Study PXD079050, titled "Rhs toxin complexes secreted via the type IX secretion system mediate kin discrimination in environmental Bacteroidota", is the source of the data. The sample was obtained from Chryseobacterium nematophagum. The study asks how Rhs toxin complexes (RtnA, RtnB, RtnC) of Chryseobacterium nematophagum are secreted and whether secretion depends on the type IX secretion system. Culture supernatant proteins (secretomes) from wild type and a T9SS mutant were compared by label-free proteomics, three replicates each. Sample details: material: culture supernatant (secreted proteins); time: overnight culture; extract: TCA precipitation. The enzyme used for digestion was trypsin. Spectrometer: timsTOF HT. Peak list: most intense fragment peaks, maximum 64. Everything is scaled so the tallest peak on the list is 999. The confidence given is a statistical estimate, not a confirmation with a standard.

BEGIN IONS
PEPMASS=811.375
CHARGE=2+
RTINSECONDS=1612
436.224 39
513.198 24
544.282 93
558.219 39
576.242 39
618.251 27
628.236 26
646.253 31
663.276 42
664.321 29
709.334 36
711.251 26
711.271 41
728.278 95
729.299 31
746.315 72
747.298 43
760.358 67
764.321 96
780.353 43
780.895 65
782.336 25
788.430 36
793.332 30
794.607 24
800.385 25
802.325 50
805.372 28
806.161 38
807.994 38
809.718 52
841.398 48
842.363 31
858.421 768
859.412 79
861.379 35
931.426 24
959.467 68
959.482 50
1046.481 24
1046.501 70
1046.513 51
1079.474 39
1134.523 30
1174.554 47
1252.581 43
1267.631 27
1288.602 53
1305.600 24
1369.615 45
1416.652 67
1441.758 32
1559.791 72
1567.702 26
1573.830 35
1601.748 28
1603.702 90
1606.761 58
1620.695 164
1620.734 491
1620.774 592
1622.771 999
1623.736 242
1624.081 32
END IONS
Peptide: GFENQSTPPNNGGFR
Confidence in the match: firm
Calculated monoisotopic mass: 1620.7281 Da
Share of listed intensity explained: 26%
Backbone bonds with an ion: 9 of 14
Organism: Chryseobacterium nematophagum
Order not shown by the fragments: G1-F2, G12-R15
Fragment assignments: y4 (436.224), b5 (576.242), b6-NH3 (646.253), b6 (663.276), y6 (664.321), y13²⁺ (709.334), b7-H2O (746.315), b7-NH3 (747.298), b7 (764.321), y8-NH3 (841.398), y8 (858.421), b8 (861.379), y9 (959.467), y10 (1046.501), y11 (1174.554), y12 (1288.602)